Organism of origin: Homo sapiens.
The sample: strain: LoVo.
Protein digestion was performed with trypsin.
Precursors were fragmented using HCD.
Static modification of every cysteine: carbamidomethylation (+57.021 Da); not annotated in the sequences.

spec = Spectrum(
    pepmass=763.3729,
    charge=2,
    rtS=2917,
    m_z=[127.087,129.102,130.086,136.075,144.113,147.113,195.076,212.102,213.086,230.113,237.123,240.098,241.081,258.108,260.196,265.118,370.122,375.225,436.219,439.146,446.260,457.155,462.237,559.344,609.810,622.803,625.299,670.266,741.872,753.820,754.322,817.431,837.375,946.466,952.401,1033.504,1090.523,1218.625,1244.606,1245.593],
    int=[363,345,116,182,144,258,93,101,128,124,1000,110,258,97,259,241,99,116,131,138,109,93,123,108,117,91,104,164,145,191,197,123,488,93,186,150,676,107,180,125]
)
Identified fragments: 147.113: y1 +K; 260.196: y2 +I; 375.225: y3 +D; 446.260: y4 +A; 559.344: y5 +L; 817.431: y7 +EE; 946.466: y8 +E; 1033.504: y9 +S; 1090.523: y10 +G; 1218.625: y11 +K; 609.810: y11²⁺; 436.219: b3 +[Carbamyl]-TYK; 129.102: y1-H2O; 130.086: y1-NH3; 136.075: immonium Y
First choice: [Carbamyl]-TYKGSEEELADIK, near certain
PTMs: carbamylation on the N-terminus | Elemental formula: C65H104N16O26 | Theoretical neutral mass: 1524.7308 Da | Mass error: +0.3 ppm | Bond coverage: 10 of 12 | From protein: DnaJ homolog subfamily C member 9 (DNAJC9, Q8WXX5) | Species: Homo sapiens